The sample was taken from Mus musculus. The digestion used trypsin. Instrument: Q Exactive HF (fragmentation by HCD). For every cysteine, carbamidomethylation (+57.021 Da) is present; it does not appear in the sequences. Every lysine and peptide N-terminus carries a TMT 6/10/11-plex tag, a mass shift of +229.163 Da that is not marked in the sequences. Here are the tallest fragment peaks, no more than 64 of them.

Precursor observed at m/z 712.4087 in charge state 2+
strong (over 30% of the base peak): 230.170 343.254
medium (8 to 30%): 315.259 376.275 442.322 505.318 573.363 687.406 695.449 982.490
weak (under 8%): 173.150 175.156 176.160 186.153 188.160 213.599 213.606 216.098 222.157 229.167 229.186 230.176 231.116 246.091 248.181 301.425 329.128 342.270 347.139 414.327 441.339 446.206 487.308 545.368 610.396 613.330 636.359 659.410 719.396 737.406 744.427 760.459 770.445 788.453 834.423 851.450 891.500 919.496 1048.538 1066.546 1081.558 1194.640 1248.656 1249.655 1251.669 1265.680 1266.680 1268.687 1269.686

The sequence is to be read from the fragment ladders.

With m/z 712.4087 and charge 2+, the precursor has a neutral mass of 1422.803 Da.

Reading the y ions from the C-terminus, with water plus a proton (19.018) as the start:
y1 376.275: +357.257 = K(+229.16)
y2 505.318: +129.043 = E
y3 636.359: +131.041 = M
y4 737.406: +101.047 = T
y5 851.450: +114.044 = N
y6 982.490: +131.040 = M
y7 1081.558: +99.068 = V
Intact peptide (MH+) less the final y ion: 342.25 = L/I with the terminal +229.16

Beginning at a proton (1.007), read the b ions from the N-terminus:
b1 343.254: +342.247 = L/I with the terminal +229.16
b2 442.322: +99.068 = V
b3 573.363: +131.041 = M
b4 687.406: +114.043 = N
b5 788.453: +101.047 = T
b6 919.496: +131.043 = M
b7 1048.538: +129.042 = E
Gap from the last b ion to MH+ - H2O: 357.26 = K(+229.16)

Match = LVMNTMEK, mass (calc.) = 1422.798 Da. The ladders do not distinguish L from I.

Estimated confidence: confident, 99%
Ions assigned: cleaved tag 230.170; b(1) 343.254; b(2) 442.322; a(1) 315.259; y(1) 376.275; b(4) 687.406; b(3) 573.363; y(2) 505.318; y(6) 982.490; a(2) 414.327; b(5) 788.453; y(3) 636.359; y(5) 851.450; y(4) 737.406; y(7) 1081.558; a(5) 760.459; b(7) 1048.538; MNT internal 347.139; b(6) 919.496; a(4) 659.410; a(3) 545.368; b(5)-18 770.445; NT internal 216.098; y(5)-17 834.423; MN internal 246.091; MNT-18 internal 329.128; y(2)-18 487.308; VMNT internal 446.206; y(4)-18 719.396; VM internal 231.116; a(6) 891.500